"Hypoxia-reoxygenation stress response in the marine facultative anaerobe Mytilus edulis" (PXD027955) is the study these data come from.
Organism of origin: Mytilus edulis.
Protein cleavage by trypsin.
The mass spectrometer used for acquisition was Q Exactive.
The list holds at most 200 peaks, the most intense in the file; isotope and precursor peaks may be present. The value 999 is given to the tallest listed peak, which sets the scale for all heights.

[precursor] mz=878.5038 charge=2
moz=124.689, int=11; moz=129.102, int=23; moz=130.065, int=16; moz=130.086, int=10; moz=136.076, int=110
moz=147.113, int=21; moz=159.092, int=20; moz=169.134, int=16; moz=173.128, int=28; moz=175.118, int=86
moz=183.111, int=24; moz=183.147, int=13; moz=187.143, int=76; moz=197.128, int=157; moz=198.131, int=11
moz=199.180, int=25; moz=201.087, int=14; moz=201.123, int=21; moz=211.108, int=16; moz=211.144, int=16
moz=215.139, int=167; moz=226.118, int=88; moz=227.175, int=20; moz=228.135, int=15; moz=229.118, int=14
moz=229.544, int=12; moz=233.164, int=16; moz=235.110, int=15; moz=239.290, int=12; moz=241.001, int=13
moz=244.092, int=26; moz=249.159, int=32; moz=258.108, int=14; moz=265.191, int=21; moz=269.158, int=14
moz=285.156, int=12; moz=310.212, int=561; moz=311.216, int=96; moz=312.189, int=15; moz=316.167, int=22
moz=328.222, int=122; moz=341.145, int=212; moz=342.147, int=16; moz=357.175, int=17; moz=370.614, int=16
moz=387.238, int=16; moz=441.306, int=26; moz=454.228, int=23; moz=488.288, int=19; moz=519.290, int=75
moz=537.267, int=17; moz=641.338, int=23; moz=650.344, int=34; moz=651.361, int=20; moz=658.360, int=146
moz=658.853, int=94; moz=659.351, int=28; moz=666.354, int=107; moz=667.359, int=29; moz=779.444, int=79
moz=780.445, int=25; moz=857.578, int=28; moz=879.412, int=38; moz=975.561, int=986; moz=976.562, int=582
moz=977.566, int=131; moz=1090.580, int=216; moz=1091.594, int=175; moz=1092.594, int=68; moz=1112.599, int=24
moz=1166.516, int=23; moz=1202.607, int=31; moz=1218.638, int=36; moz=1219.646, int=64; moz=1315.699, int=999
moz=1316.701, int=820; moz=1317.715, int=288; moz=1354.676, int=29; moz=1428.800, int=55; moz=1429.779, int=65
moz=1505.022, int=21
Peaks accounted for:
175.118	y1
519.290	y5
666.354	y6
779.444	y7
975.561	y9
488.288	y9²⁺
1090.580	y10
1218.638	y11
1315.699	y12
658.360	y12²⁺
1428.800	y13
215.139	b2
328.222	b3
441.306	b4
197.128	b2-H2O
310.212	b3-H2O
187.143	a2
173.128	int SL-CO
183.111	int SL-H2O
183.147	int LP-CO
199.180	int IL-CO
201.123	int SL
211.144	int LP
226.118	int PQ
227.175	int IL
244.092	int QD
341.145	int PQD
454.228	int LPQD
537.267	int PQDPV
198.131	b2-H2O 13C
311.216	b3-H2O 13C
342.147	int PQD 13C
667.359	y6 13C
780.445	y7 13C
976.562	y9 13C
977.566	y9 13C2
1316.701	y12 13C
1317.715	y12 13C2
Ranking:
  LTILPQDPVLFSGSLR	0.70
  ITIIPQDPVLFSGSLR	0.30
These differ only by I and L, which have the same mass.